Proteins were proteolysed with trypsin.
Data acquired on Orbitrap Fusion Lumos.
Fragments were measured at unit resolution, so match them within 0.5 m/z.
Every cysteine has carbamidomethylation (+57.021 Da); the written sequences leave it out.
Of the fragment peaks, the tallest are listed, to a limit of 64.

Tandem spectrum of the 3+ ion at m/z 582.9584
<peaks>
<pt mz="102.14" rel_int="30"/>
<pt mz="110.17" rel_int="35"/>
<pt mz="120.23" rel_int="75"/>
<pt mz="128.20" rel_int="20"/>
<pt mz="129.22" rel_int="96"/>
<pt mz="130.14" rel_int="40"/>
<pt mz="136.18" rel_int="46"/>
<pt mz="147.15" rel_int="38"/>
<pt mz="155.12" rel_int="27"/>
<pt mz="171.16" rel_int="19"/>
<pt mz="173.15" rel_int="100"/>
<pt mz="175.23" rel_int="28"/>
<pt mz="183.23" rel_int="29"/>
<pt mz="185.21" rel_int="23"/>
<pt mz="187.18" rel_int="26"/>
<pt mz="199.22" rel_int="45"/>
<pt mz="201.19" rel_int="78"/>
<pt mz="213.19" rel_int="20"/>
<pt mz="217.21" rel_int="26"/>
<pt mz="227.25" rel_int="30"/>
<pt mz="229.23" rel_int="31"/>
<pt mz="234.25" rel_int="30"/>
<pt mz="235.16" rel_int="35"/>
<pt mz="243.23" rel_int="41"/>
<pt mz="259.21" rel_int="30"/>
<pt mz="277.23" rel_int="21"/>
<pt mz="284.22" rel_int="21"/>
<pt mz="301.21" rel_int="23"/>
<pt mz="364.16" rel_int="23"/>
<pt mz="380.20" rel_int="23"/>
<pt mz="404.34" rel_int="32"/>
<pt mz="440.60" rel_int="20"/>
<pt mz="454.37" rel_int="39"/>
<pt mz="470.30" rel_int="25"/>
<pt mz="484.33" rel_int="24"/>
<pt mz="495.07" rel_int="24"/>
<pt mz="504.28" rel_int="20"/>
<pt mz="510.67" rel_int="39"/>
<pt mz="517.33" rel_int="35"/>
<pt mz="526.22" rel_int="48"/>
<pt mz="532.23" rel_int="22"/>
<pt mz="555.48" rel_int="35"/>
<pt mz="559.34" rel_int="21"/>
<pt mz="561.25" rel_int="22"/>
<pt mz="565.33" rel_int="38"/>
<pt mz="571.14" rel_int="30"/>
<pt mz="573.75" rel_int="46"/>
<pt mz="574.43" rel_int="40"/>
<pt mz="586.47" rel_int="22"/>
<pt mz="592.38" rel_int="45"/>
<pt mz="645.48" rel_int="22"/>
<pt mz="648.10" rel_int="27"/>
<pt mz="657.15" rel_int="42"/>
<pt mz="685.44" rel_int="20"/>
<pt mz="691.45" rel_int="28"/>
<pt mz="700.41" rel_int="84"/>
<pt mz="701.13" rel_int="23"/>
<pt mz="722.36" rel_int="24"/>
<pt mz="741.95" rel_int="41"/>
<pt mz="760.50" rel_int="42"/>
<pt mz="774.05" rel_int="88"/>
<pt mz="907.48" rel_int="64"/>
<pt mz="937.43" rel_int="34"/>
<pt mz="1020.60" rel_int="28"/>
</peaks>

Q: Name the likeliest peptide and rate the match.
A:
- AEM[+15.9949]SEYLFDKLGLSK: 99%

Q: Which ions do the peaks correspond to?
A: y1 (147.15), y2 (234.25), y4 (404.34), y5 (517.33), y6 (645.48), y7 (760.50), y8 (907.48), y8 2+ (454.37), y9 (1020.60), y10 2+ (592.38), y11 2+ (657.15), y12 2+ (700.41), y13 2+ (774.05), b2 (201.19), b12 2+ (701.13), y1-H2O (129.22), y2-NH3 (217.21), y11-H2O 2+ (648.10), a2 (173.15), immonium F (120.23), immonium Y (136.18)

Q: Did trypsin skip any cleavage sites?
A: The peptide has 1, after K10.

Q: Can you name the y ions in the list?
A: y1, y2, y4, y5, y6, y7, y8, y9, y10, y11, y12 and y13.

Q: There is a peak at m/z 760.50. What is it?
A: The signal at m/z 760.50 corresponds to y7, namely the last 7 residues (DKLGLSK), charge 1+.

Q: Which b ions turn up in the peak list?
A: b2 and b12.